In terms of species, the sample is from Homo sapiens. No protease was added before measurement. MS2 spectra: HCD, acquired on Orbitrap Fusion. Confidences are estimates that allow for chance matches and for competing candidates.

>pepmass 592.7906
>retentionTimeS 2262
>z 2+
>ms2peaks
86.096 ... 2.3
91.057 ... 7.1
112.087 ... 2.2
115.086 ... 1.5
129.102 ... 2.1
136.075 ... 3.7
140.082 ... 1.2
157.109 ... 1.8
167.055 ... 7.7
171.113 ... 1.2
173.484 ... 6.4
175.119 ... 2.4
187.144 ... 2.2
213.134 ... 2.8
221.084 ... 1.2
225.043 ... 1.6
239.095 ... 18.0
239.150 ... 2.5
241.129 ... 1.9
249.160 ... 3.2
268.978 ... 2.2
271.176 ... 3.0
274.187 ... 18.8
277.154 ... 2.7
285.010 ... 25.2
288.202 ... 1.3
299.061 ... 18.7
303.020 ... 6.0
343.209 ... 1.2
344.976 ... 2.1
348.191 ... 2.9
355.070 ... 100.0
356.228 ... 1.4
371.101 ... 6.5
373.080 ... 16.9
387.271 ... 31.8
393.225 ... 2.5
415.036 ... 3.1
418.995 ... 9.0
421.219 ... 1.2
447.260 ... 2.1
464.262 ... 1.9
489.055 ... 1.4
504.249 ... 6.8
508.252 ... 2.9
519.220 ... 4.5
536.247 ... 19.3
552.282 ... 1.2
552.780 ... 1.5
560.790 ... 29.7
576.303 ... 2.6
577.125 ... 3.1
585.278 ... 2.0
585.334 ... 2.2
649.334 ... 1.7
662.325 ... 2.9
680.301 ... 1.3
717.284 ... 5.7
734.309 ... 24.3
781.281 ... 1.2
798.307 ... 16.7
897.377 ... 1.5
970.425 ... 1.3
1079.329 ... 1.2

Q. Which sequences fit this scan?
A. RTYDM(+15.99)DVRL, 0.99

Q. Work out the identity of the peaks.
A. [(86.096, "L/I immonium"), (112.087, "R-NH3 immonium"), (136.075, "Y immonium"), (241.129, "b(2)-NH3"), (271.176, "y(2)-NH3"), (288.202, "y(2)"), (387.271, "y(3)"), (393.225, "a(3)"), (421.219, "b(3)"), (508.252, "a(4)"), (519.220, "b(4)-NH3"), (536.247, "b(4)"), (560.790, "prec-CH4SO 2+"), (585.334, "y(5)-CH4SO"), (649.334, "y(5)"), (734.309, "b(6)-CH4SO"), (781.281, "b(6)-NH3"), (798.307, "b(6)"), (897.377, "b(7)")]

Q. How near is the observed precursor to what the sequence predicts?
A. Against the calculated m/z of 592.7901, the error is +0.9 ppm.

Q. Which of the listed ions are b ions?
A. b3, b4, b6 and b7.

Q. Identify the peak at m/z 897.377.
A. That peak, m/z 897.377, is b(7): the first 7 residues (RTYDMDV), charge 1+.